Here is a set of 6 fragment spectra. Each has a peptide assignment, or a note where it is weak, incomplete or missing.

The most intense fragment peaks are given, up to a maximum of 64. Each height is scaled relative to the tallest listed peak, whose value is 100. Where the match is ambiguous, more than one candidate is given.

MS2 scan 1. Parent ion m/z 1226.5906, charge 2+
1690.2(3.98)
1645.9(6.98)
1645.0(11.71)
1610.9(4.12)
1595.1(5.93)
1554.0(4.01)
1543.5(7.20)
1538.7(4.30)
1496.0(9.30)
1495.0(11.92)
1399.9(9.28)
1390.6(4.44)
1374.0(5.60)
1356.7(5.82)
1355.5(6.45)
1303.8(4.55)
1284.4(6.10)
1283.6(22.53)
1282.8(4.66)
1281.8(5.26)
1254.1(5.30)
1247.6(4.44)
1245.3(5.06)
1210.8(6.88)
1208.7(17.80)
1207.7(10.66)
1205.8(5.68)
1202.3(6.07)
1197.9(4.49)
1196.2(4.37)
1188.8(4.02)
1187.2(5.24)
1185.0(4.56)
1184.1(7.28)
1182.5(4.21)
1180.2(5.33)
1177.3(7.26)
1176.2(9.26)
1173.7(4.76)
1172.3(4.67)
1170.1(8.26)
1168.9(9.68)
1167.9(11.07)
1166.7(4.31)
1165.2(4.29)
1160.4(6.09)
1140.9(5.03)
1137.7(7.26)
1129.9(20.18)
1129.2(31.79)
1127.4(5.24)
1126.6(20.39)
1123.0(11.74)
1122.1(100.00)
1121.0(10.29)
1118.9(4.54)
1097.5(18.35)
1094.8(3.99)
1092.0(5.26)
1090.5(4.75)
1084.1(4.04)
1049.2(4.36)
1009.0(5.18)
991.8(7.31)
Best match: WPELFANVSAETDAWILDSMR selected as M+1
Match confidence: 40%
Close rivals: something else [60%]
Peaks accounted for:
- y8, 991.8
- y10, 1207.7
- y13, 1495.0
- y13 M+1, 1496.0

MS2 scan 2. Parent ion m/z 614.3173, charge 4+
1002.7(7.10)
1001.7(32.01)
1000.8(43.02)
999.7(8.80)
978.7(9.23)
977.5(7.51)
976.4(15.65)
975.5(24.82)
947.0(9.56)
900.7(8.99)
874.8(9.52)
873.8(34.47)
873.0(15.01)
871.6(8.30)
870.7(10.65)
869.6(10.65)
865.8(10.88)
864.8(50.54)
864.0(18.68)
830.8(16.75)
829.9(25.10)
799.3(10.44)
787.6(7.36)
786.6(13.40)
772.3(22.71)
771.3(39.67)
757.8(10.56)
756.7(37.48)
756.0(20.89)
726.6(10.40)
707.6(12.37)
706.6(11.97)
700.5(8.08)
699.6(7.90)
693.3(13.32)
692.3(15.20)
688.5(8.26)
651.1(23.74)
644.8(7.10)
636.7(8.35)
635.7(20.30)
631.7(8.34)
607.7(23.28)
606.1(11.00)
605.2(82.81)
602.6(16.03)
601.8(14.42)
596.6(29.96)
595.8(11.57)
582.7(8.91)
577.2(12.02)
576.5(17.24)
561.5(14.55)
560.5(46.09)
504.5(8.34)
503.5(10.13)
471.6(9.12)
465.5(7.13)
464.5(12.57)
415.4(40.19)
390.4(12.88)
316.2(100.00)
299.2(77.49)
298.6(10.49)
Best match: YGLDREEALHN(deam)LVFSFGINTR selected as M+2
Match confidence: 50%
Close rivals: YGLDREEALHNLVFSFGINTR selected as M+3 [40%]
Peaks accounted for (best match):
- b3-H2O, 316.2
- y3, 390.4
- y5, 560.5
- y5 M+1, 561.5
- b5, 605.2
- b5 M+1, 606.1
- b13 2+, 756.7
- b14 2+, 829.9
- b15 2+, 873.8
- b16 2+, 947.0
- b17 2+, 975.5

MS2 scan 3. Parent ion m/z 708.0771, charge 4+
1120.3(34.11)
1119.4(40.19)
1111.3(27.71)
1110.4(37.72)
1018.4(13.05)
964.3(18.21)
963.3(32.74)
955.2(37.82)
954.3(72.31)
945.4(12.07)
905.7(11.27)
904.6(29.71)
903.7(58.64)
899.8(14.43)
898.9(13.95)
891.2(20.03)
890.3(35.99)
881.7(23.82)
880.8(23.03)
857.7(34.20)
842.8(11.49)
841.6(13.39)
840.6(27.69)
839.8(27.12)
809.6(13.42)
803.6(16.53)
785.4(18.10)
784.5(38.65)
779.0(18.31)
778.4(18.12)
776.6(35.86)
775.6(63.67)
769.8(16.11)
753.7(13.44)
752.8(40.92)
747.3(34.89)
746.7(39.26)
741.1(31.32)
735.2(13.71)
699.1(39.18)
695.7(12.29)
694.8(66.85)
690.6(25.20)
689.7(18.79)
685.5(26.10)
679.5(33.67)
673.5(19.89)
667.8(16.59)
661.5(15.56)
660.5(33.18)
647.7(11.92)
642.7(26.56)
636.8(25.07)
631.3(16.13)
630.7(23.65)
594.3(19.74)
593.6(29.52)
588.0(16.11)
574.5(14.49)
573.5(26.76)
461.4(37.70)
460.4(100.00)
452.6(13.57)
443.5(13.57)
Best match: EEMIESIHESSHATNTQQDSIGVER selected as M+2
Match confidence: 90%
Matched intensity: 32%; Cleavages seen: 8 of 24
Peaks accounted for:
- y8 2+, 452.6
- y4, 460.4
- y4 M+1, 461.4
- y5, 573.5
- b10 2+, 593.6
- y6, 660.5
- y6 M+1, 661.5
- b13 2+, 741.1
- b20 3+, 752.8
- y7, 775.6
- y7 M+1, 776.6
- y14 2+, 778.4
- y8, 903.7
- y8 M+1, 904.6
- b17 2+, 963.3

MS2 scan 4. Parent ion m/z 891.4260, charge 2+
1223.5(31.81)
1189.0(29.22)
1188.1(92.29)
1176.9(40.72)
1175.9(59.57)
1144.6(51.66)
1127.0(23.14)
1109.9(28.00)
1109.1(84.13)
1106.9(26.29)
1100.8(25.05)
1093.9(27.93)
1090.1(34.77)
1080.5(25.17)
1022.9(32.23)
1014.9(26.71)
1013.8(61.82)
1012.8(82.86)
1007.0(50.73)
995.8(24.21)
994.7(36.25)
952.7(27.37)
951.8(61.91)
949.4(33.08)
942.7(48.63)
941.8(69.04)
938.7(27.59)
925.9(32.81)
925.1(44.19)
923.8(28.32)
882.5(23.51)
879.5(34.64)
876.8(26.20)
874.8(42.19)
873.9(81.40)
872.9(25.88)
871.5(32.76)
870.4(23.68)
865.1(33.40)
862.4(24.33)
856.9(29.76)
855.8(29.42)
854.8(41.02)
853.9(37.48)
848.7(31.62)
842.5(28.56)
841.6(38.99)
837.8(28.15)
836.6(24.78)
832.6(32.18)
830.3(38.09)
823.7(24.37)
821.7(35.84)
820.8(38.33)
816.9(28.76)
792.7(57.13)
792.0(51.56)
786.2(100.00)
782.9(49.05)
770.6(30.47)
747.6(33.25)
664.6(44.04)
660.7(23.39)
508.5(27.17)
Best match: SLYDQYASW(kyn)GVDFVK
Match confidence: 40%
Close rivals: something else [60%]
Peaks accounted for:
- y4, 508.5
- y6, 664.6
- b6, 770.6
- b7-H2O, 823.7
- b7, 841.6
- y7, 854.8
- precursor-H2O 2+, 882.5
- y8-H2O, 923.8
- y8, 941.8
- y8 M+1, 942.7
- y9, 1012.8
- y9 M+1, 1013.8
- y10, 1175.9
- y10 M+1, 1176.9

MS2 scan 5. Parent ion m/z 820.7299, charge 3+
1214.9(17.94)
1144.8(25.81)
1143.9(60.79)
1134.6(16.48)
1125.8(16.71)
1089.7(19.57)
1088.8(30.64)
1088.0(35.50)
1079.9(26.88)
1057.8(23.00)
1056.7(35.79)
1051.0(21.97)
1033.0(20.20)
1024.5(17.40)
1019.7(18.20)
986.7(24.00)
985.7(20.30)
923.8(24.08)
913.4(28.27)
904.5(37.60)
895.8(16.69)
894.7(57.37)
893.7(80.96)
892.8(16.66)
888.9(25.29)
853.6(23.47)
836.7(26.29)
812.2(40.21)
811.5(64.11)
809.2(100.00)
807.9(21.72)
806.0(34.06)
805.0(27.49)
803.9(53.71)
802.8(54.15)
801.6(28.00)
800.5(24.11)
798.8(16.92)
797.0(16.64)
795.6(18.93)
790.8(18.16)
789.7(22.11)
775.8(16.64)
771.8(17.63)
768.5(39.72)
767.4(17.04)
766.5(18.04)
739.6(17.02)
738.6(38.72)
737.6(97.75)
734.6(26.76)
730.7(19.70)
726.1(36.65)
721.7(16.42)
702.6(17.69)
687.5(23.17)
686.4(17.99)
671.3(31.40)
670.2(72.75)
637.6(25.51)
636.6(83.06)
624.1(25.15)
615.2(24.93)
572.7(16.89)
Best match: GTTHW(diox)AAFDNLASYGVTPVHQR
Match confidence: 85%
Close rivals: something else [15%]
Matched intensity: 39%; Cleavages seen: 11 of 21
Peaks accounted for:
- b11 2+, 624.1
- y5, 636.6
- y5 M+1, 637.6
- y13 2+, 721.7
- y6, 737.6
- y6 M+1, 738.6
- y20 3+, 768.5
- y7, 836.7
- y8, 893.7
- y8 M+1, 894.7
- b8, 904.5
- b17 2+, 913.4
- y17 2+, 923.8
- b9, 1019.7
- y9, 1056.7
- y9 M+1, 1057.8
- b20 2+, 1079.9
- y10-H2O, 1125.8
- b21 2+ or y10, 1143.9
- y11, 1214.9

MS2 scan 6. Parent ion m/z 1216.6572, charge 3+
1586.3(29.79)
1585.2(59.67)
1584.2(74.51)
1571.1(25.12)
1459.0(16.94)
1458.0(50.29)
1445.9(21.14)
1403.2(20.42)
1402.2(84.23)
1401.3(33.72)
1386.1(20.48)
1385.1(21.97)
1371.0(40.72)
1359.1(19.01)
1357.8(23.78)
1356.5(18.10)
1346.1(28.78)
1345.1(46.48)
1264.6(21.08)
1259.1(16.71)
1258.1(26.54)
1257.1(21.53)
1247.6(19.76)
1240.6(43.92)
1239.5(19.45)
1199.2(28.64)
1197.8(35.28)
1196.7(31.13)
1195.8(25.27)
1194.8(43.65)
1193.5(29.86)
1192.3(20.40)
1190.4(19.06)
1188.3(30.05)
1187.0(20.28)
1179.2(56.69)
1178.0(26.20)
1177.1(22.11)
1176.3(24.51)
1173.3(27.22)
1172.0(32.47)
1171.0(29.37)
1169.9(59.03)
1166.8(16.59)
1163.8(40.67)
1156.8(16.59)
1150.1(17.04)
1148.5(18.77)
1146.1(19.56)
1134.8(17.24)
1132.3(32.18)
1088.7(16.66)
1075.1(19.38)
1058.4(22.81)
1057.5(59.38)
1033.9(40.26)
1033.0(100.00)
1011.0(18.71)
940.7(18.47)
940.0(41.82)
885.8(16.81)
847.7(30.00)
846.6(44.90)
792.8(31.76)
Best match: GKPILESAIIVHYIDEVWPETSPLLPQDAFLR selected as M+1
Match confidence: 80%
Close rivals: something else [20%]
Peaks accounted for:
- y14 2+, 792.8
- y7, 846.6
- y7 M+1, 847.7
- y15 2+, 885.8
- b17 2+, 940.0
- b18 2+, 1033.0
- b20 2+, 1146.1
- y10, 1169.9
- y10 M+1, 1171.0
- y11, 1257.1
- b24 2+, 1345.1
- y12, 1357.8
- b25 2+, 1401.3
- y14, 1584.2
- y14 M+1, 1585.2

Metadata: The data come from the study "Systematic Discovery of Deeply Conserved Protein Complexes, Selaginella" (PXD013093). Species of origin: Selaginella moellendorffii. The protease here was trypsin. The instrument used was Orbitrap Fusion Lumos. The fragment scans are low resolution (about ±0.5 m/z).